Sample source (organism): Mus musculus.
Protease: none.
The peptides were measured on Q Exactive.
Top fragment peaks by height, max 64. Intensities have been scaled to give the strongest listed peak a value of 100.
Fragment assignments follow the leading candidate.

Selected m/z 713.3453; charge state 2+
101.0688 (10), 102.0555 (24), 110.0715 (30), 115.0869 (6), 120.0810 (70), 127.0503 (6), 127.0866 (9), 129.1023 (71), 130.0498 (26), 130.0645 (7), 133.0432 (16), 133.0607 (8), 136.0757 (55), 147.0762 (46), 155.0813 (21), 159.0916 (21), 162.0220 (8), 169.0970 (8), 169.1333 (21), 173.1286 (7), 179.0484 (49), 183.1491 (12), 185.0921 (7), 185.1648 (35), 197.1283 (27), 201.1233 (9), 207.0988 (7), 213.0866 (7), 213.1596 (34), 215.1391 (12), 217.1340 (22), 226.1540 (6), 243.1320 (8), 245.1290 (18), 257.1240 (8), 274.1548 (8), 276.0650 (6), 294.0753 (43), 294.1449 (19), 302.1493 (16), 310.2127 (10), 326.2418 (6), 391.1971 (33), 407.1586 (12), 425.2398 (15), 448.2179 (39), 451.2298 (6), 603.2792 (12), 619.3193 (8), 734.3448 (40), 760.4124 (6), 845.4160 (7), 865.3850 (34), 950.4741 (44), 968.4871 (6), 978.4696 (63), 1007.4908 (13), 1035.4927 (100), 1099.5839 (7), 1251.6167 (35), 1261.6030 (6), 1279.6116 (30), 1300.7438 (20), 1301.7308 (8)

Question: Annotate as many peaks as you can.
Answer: b9 (1035.49), imm F (120.08), b8 (978.47), y1 (147.08), a8 (950.47), b6 (734.34), y4 (448.22), a11 (1251.62), b7 (865.39), y3 (391.20), b11 (1279.61), y1-17 (130.05), imm E (102.06), y2 (294.14), internal GPF (302.15), a9 (1007.49), b5 (619.32), b11-18 (1261.60)

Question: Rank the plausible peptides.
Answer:
#1 FRVSEDMLGPFQ: confident